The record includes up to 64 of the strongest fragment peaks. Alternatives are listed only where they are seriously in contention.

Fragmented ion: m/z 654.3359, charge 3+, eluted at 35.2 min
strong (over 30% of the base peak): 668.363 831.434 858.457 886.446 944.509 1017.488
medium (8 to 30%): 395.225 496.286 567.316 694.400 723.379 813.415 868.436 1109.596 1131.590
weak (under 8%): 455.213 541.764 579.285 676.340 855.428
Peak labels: 831.434 y7, 886.446 b9, 1017.488 b10, 668.363 y6, 944.509 y8, 723.379 b8, 567.316 y5, 496.286 y4, 813.415 y7-18, 868.436 b9-18, 395.225 y3
Top hit: GVLHTTGGYMIYTATTFK, probability 0.90
Chemical formula: C90H137N21O26S
Calculated mass: 1959.9764 Da
Share of listed intensity explained: 80%
Cleavages seen: 8 of 17
Order taken from the database: G1-G8, T16-K18

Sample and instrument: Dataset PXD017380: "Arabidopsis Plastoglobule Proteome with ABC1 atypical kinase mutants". Species of origin: Arabidopsis thaliana. Experimental condition: strain: Col-0; time: 2.5 weeks growth; medium: soil, 16 hour photoperiod. The peptides result from digestion with trypsin. Spectrometer: Q Exactive.